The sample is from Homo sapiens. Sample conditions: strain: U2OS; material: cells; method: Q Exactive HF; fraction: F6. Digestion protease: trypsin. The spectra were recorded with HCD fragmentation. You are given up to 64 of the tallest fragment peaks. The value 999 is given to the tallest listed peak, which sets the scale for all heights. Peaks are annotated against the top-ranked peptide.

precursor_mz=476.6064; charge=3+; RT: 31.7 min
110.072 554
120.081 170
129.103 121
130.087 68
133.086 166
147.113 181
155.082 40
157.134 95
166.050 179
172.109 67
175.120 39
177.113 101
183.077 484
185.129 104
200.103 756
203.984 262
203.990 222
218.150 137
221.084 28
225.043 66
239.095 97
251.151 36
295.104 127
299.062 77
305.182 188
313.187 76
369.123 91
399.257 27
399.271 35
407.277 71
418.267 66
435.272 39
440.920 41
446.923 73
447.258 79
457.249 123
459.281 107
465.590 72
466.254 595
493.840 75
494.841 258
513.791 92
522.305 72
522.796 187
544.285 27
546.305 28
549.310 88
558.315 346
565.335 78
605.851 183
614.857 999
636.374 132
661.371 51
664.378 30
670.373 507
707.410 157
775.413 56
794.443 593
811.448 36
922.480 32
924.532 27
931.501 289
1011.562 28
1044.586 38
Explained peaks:
147.11,y1 +K
218.15,y2 +A
305.18,y3 +S
418.27,y4 +L
565.34,y5 +F
636.37,y6 +A
707.41,y7 +A
794.44,y8 +S
931.50,y9 +H
466.25,y9^2
1044.59,y10 +L
522.80,y10^2
558.32,y11^2 +A
614.86,y12^2 +L
200.10,b2 +AQ
313.19,b3 +L
129.10,y1-18
130.09,y1-17
457.25,y9-18^2
513.79,y10-18^2
549.31,y11-18^2
605.85,y12-18^2
670.37,y13-17^2
183.08,b2-17
775.41,b8-17
172.11,a2
157.13,internal LA-28
185.13,internal LA
251.15,internal LH
435.27,internal LALH
110.07,imm H
120.08,imm F
Possible peptides:
1. AQLALHSAAFLSAK [99%]
Mods: none; Chemical formula: C65H106N18O18; Mass error: +2.9 ppm; Backbone bonds with an ion: 12 of 13; Observed mass: 1426.797 Da